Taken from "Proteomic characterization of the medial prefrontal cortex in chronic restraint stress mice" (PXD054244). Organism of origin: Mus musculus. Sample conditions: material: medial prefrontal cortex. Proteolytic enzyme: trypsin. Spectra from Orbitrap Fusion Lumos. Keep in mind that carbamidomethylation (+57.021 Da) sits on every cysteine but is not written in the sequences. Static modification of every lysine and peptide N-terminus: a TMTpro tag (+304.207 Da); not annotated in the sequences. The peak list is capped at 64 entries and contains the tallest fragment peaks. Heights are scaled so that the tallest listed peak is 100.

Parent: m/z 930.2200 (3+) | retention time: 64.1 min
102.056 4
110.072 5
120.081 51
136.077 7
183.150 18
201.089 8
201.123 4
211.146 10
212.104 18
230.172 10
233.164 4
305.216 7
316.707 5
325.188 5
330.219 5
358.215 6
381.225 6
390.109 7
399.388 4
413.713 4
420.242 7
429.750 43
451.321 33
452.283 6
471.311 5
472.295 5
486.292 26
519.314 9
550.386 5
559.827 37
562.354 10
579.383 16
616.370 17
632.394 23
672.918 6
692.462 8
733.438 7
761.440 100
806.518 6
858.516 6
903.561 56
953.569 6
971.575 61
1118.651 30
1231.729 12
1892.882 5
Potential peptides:
  DVIEPLFLLAEVEIPNIQK	confident
PTMs: only the fixed ones; Chemical formula: C118[13C]14H216N24[15N]4O36; Calculated mass: 2787.6283 Da; Bonds covered: 11 of 18; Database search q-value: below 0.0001; Taxon: Mus musculus; Precursor neutral mass: 2787.638 Da; Order taken from the database: P5-L6, L9-I14, P15-N16
Ions assigned: [(102.06, "immonium E"), (120.08, "immonium F"), (183.15, "int. PL-CO"), (201.09, "int. AE"), (211.15, "int. PL"), (212.10, "int. PN"), (305.22, "tag ion"), (325.19, "int. IPN"), (358.22, "int. PLF"), (420.24, "b1"), (451.32, "y1"), (452.28, "y5++"), (519.31, "b2"), (562.35, "y2-NH3"), (579.38, "y2"), (632.39, "b3"), (692.46, "y3"), (761.44, "b4"), (903.56, "y5"), (953.57, "b6-H2O"), (971.58, "b6"), (1118.65, "b7"), (1231.73, "b8")]